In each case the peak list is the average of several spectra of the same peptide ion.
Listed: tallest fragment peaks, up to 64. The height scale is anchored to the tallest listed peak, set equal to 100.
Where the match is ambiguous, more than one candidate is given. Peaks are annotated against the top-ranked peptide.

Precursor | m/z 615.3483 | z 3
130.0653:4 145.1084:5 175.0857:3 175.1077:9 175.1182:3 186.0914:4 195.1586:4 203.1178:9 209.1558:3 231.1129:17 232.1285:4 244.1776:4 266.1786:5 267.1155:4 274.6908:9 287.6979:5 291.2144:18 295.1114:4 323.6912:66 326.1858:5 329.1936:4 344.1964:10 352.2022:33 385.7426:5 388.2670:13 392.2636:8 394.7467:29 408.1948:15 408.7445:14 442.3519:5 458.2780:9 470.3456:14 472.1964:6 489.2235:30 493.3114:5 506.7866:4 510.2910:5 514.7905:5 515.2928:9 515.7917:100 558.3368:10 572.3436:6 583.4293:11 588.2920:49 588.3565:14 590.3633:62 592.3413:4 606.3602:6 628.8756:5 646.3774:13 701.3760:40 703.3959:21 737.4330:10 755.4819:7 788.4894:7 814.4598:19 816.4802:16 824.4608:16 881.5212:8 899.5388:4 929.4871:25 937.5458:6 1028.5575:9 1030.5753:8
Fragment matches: {"y1 +R": 175.1182, "y3 +GP": 329.1936, "y4 +C[Carbamidomethyl]": 489.2235, "y5 +V": 588.2920, "y6 +L": 701.3760, "y7 +I": 814.4598, "y8 +D": 929.4871, "y9 +V": 1028.5575, "b1^2 +[iTRAQ4plex]-K[iTRAQ4plex]": 209.1558, "b2^2 +N": 266.1786, "b3 +D": 646.3774, "b3^2": 323.6912, "b4 +G": 703.3959, "b4^2": 352.2022, "b5 +I": 816.4802, "b5^2": 408.7445, "b6^2 +V": 458.2780, "b7 +D": 1030.5753, "b7^2": 515.7917, "b9^2 +IL": 628.8756, "y4-17": 472.1964, "b7-18^2": 506.7866, "a5": 788.4894, "whole tag": 145.1084}
Peptide matches:
1. [iTRAQ4plex]-K[iTRAQ4plex]NDGIVDILVC[Carbamidomethyl]GPR, 99%
Mods: an iTRAQ 4-plex tag on the N-terminus, an iTRAQ 4-plex tag on K1 and carbamidomethylation on C11
Monoisotopic mass: 1843.0229 Da
Explained intensity: 56%
Residues the ladder does not order: G12-P13

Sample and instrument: Origin (species): Plasmodium falciparum. Note that fragmentation was by HCD.